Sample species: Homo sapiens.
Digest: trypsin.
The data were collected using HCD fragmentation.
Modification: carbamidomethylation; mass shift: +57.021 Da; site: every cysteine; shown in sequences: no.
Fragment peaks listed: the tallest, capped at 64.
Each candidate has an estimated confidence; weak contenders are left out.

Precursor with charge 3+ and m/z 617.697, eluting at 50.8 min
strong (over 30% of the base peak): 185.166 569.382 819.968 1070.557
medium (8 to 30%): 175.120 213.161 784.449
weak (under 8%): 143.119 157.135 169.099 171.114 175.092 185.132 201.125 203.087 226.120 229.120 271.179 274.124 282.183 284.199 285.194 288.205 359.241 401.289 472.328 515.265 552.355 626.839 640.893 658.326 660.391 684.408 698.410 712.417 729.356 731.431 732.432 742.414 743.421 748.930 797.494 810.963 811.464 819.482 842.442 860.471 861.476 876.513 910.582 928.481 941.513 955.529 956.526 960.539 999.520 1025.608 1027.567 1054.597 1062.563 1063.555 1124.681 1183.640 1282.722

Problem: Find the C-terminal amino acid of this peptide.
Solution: Arginine, i.e. R.

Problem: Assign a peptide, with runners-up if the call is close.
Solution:
1. VIAATN(+0.98)RVDILDPALLR (99%)

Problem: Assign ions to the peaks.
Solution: internal-IA-CO (157.135) | internal-PA (169.099) | y_1 (175.120) | internal-IA (185.132) | a_2 (185.166) | internal-DI-CO (201.125) | b_2 (213.161) | internal-DI (229.120) | y_2-NH3 (271.179) | internal-PAL (282.183) | b_3 (284.199) | y_5^2 (285.194) | y_2 (288.205) | y_3 (401.289) | y_4 (472.328) | y_5-NH3 (552.355) | y_5 (569.382) | y_11^2 (640.893) | y_6 (684.408) | y_12^2 (698.410) | y_13^2 (748.930) | y_14^2 (784.449) | y_7 (797.494) | y_15-H2O^2 (810.963) | y_15-H2O^2 iso1 (811.464) | y_15^2 (819.968) | y_16^2 (876.513) | y_8 (910.582) | b_9 (941.513) | y_9 (1025.608) | b_10 (1054.597) | y_10 (1124.681)